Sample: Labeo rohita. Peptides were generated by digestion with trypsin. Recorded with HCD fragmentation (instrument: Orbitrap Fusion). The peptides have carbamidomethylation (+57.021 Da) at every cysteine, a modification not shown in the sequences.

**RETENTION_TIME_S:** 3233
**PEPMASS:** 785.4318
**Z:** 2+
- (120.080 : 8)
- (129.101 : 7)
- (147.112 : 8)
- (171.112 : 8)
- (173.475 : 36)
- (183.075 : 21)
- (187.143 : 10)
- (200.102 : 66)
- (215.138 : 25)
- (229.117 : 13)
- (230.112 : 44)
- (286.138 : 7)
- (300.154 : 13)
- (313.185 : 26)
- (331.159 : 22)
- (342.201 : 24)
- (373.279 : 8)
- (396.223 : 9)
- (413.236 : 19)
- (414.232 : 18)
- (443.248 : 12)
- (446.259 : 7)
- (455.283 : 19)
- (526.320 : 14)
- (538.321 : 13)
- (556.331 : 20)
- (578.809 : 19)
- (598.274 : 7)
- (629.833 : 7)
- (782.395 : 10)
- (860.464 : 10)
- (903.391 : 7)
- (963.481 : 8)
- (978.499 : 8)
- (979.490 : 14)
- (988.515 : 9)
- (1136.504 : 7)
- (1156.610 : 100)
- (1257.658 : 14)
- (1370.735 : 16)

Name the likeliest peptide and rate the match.
#1 AQLTPAQTEALAVEK - 99%

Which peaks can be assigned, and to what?
147.112 = y1, 446.259 = y4, 860.464 = y8, 988.515 = y9, 1156.610 = y11, 578.809 = y11 2+, 1257.658 = y12, 1370.735 = y13, 200.102 = b2, 313.185 = b3, 414.232 = b4, 129.101 = y1-H2O, 183.075 = b2-NH3, 396.223 = b4-H2O, 171.112 = int AV, 187.143 = int LT-CO, 215.138 = int LT, 229.117 = int VE, 230.112 = int QT, 300.154 = int AVE, 413.236 = int LAVE, 598.274 = int PAQTEA

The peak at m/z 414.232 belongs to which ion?
At m/z 414.232: b4, corresponding to the first 4 residues (AQLT), charge 1+.